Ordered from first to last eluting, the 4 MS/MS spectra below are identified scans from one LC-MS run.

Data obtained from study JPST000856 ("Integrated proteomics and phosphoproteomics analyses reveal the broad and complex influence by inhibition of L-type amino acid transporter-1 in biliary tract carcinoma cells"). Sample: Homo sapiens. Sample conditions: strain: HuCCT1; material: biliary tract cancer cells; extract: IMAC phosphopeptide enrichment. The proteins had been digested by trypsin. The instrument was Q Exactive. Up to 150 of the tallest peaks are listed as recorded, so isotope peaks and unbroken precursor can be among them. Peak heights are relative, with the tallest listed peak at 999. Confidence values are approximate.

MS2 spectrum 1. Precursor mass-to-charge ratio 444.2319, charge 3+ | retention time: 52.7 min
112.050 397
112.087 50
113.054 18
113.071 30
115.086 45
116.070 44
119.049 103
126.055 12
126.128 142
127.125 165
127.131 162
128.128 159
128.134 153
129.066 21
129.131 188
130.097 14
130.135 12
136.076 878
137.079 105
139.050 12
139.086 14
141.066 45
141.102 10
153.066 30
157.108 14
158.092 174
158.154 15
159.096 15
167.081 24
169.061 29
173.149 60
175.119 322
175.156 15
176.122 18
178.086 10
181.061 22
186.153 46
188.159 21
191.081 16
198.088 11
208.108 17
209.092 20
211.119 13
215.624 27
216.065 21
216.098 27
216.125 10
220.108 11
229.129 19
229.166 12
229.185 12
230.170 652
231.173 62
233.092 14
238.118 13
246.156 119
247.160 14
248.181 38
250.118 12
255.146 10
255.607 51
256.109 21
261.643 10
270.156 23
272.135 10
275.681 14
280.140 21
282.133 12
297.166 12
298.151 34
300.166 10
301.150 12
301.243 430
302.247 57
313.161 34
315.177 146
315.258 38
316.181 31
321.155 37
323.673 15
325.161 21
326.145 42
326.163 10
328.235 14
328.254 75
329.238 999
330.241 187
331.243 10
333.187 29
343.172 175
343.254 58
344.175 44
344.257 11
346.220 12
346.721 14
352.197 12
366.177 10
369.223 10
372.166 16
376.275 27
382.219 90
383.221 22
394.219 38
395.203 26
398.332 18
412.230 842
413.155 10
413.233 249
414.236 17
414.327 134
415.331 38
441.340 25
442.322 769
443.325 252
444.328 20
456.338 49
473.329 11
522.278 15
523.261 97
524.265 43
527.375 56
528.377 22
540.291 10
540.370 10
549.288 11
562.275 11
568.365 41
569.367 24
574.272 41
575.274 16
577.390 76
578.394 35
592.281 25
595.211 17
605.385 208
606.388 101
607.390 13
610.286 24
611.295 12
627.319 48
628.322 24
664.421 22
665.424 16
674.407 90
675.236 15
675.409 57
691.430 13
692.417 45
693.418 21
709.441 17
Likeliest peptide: [TMT6plex]-VIYSQPS[Phospho]AR as its M+1 isotope [fairly confident]
Molecular formula: C53[13C]4H94N14[15N]O19P; Matched intensity: 74%; Source protein: Junctional adhesion molecule A (F11R, Q9Y624); Location: 278-286; Precursor neutral mass: 1329.674 Da (M+1 peak); Residues whose order the peaks leave open: none
Fragment annotation:
* 175.119 = y1 +R
* 246.156 = y2 +A
* 413.155 = y3 +S[Phospho]
* 255.607 = y4^2 +P
* 329.238 = b1 +[TMT6plex]-V
* 442.322 = b2 +I
* 605.385 = b3 +Y
* 692.417 = b4 +S
* 157.108 = y1-H2O
* 158.092 = y1-NH3
* 229.129 = y2-NH3
* 315.177 = y3-H3PO4
* 412.230 = y4-H3PO4
* 540.291 = y5-H3PO4
* 627.319 = y6-H3PO4
* 674.407 = b4-H2O
* 301.243 = a1
* 414.327 = a2
* 577.390 = a3
* 664.421 = a4
* 198.088 = internal SQ-H2O
* 216.098 = internal SQ
* 112.087 = R-NH3 immonium
* 136.076 = Y immonium
* 230.170 = cleaved tag
* 126.128 = tag reporter
* 127.125 = tag reporter
* 127.131 = tag reporter
* 128.128 = tag reporter
* 128.134 = tag reporter
* 129.131 = tag reporter
* 130.135 = tag reporter
* 137.079 = Y immonium 13C
* 159.096 = y1-NH3 13C
* 176.122 = y1 13C
* 231.173 = cleaved tag 13C
* 247.160 = y2 13C
* 256.109 = y4^2 13C
* 302.247 = a1 13C
* 316.181 = y3-H3PO4 13C
* 330.241 = b1 13C
* 331.243 = b1 13C2
* 413.233 = y4-H3PO4 13C
* 414.236 = y4-H3PO4 13C2
* 415.331 = a2 13C
* 443.325 = b2 13C
* 444.328 = b2 13C2
* 578.394 = a3 13C
* 606.388 = b3 13C
* 607.390 = b3 13C2
* 628.322 = y6-H3PO4 13C
* 665.424 = a4 13C
* 675.409 = b4-H2O 13C
* 693.418 = b4 13C

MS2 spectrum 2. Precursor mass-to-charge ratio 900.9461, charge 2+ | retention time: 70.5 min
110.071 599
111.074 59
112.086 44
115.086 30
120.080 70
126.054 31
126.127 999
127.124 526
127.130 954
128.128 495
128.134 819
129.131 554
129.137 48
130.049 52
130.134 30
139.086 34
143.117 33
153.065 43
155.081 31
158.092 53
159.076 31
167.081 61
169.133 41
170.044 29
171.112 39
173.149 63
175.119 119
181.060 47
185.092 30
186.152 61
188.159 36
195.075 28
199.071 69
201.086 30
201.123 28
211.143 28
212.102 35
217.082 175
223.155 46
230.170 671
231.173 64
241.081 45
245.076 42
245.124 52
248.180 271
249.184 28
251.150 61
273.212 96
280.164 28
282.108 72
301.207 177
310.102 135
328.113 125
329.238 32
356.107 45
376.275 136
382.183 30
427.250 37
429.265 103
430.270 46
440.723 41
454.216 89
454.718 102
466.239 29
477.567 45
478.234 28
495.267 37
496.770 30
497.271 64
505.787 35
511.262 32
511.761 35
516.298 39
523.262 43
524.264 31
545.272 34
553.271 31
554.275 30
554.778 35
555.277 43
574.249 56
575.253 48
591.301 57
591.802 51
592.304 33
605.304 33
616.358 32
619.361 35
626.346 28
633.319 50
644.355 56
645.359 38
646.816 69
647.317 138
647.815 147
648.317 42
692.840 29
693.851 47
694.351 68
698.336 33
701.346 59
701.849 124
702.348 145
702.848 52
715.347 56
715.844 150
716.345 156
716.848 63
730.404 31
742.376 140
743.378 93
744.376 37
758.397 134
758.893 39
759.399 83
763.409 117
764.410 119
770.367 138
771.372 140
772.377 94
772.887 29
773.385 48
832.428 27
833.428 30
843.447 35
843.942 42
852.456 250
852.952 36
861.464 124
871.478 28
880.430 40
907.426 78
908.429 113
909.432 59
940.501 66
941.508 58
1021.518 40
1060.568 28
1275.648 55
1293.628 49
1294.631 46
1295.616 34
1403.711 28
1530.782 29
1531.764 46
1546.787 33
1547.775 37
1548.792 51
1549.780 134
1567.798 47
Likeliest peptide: [TMT6plex]-AQSQNLS[Phospho]PLSGFSR [fairly confident]
Molecular formula: C71[13C]4H123N21[15N]O27P; Mass error: +0.3 ppm; Matched intensity: 49%; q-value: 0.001; Source protein: Cingulin (CGN, Q9P2M7); Location: 252-265; Precursor neutral mass: 1799.878 Da; Residues whose order the peaks leave open: P8-L9, G11-S13
Fragment annotation:
* 175.119 = y1 +R
* 466.239 = y4 +GFS
* 553.271 = y5 +S
* 763.409 = y7 +PL
* 301.207 = b1 +[TMT6plex]-A
* 429.265 = b2 +Q
* 516.298 = b3 +S
* 644.355 = b4 +Q
* 758.397 = b5 +N
* 871.478 = b6 +L
* 158.092 = y1-NH3
* 245.124 = y2-NH3
* 832.428 = y8-H3PO4
* 701.849 = y13-H3PO4^2
* 626.346 = b4-H2O
* 940.501 = b7-H3PO4
* 273.212 = a1
* 616.358 = a4
* 730.404 = a5
* 112.086 = R-NH3 immonium
* 120.080 = F immonium
* 230.170 = cleaved tag
* 126.127 = tag reporter
* 127.124 = tag reporter
* 127.130 = tag reporter
* 128.128 = tag reporter
* 128.134 = tag reporter
* 129.131 = tag reporter
* 129.137 = tag reporter
* 130.134 = tag reporter
* 231.173 = cleaved tag 13C
* 430.270 = b2 13C
* 645.359 = b4 13C
* 702.348 = y13-H3PO4^2 13C
* 702.848 = y13-H3PO4^2 13C2
* 759.399 = b5 13C
* 941.508 = b7-H3PO4 13C

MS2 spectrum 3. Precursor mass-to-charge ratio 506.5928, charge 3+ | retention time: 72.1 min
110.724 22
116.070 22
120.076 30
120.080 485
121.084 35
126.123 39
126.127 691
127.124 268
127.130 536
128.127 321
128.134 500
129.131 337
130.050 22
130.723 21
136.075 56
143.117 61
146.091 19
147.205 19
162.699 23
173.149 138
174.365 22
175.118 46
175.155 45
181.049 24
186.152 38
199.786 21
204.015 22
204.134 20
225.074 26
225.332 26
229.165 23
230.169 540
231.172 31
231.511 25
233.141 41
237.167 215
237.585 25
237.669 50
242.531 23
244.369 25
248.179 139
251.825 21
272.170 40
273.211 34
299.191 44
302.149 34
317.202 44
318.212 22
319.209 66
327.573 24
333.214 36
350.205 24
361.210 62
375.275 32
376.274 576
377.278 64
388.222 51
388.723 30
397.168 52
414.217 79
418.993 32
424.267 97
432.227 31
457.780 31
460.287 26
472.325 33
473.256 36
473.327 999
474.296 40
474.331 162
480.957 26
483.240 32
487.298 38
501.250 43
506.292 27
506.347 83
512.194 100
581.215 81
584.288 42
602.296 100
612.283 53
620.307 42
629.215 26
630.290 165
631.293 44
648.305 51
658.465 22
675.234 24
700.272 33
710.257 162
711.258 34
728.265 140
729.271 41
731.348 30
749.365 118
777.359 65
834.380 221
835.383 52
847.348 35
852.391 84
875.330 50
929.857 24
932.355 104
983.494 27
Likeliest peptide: [TMT6plex]-S[Phospho]DSEFGIPK[TMT6plex] [fairly confident] or [TMT6plex]-SDS[Phospho]EFGIPK[TMT6plex] [doubtful]
Molecular formula: C59[13C]8H107N12[15N]2O23P; Mass error: -1.0 ppm; Matched intensity: 72%; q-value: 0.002; Source protein: DNA topoisomerase 2-beta (TOP2B, Q02880); Location: 1524-1532; Precursor neutral mass: 1516.757 Da; Residues whose order the peaks leave open: S3-E4
Fragment annotation (top candidate):
* 376.274 = y1 +K[TMT6plex]
* 473.327 = y2 +P
* 237.167 = y2^2
* 397.168 = b1 +[TMT6plex]-S[Phospho]
* 512.194 = b2 +D
* 728.265 = b4 +SE
* 875.330 = b5 +F
* 932.355 = b6 +G
* 414.217 = b2-H3PO4
* 501.250 = b3-H3PO4
* 581.215 = b3-H2O
* 630.290 = b4-H3PO4
* 710.257 = b4-H2O
* 777.359 = b5-H3PO4
* 834.380 = b6-H3PO4
* 700.272 = a4
* 120.080 = F immonium
* 230.169 = cleaved tag
* 126.123 = tag reporter
* 126.127 = tag reporter
* 127.124 = tag reporter
* 127.130 = tag reporter
* 128.127 = tag reporter
* 128.134 = tag reporter
* 129.131 = tag reporter
* 121.084 = F immonium 13C
* 231.172 = cleaved tag 13C
* 237.669 = y2^2 13C
* 377.278 = y1 13C
* 474.331 = y2 13C
* 631.293 = b4-H3PO4 13C
* 711.258 = b4-H2O 13C
* 729.271 = b4 13C
* 835.383 = b6-H3PO4 13C

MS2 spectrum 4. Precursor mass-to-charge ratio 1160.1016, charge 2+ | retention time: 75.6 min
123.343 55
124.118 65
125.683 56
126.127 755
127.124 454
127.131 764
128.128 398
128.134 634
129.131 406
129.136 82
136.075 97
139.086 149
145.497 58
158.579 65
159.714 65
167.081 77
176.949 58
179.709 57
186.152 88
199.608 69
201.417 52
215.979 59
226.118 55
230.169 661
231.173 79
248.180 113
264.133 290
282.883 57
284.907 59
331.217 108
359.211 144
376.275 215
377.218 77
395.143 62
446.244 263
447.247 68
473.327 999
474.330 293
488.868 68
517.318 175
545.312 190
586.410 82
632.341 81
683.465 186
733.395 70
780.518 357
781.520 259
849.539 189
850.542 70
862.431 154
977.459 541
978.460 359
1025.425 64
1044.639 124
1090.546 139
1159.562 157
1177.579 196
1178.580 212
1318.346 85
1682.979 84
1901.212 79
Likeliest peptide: [TMT6plex]-ESVSTEDLSPPS[Phospho]PPLPK[TMT6plex] as its M+1 isotope [confident]
Molecular formula: C94[13C]8H167N20[15N]2O36P; Matched intensity: 80%; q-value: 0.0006; Source protein: RE1-silencing transcription factor (REST, Q13127); Location: 853-869; Precursor neutral mass: 2318.189 Da (M+1 peak); Residues whose order the peaks leave open: P10-S12
Fragment annotation:
* 376.275 = y1 +K[TMT6plex]
* 473.327 = y2 +P
* 586.410 = y3 +L
* 683.465 = y4 +P
* 780.518 = y5 +P
* 359.211 = b1 +[TMT6plex]-E
* 446.244 = b2 +S
* 545.312 = b3 +V
* 632.341 = b4 +S
* 733.395 = b5 +T
* 862.431 = b6 +E
* 977.459 = b7 +D
* 1090.546 = b8 +L
* 1177.579 = b9 +S
* 849.539 = y6-H3PO4
* 331.217 = a1
* 517.318 = a3
* 230.169 = cleaved tag
* 126.127 = tag reporter
* 127.124 = tag reporter
* 127.131 = tag reporter
* 128.128 = tag reporter
* 128.134 = tag reporter
* 129.131 = tag reporter
* 129.136 = tag reporter
* 231.173 = cleaved tag 13C
* 447.247 = b2 13C
* 474.330 = y2 13C
* 781.520 = y5 13C
* 850.542 = y6-H3PO4 13C
* 978.460 = b7 13C
* 1178.580 = b9 13C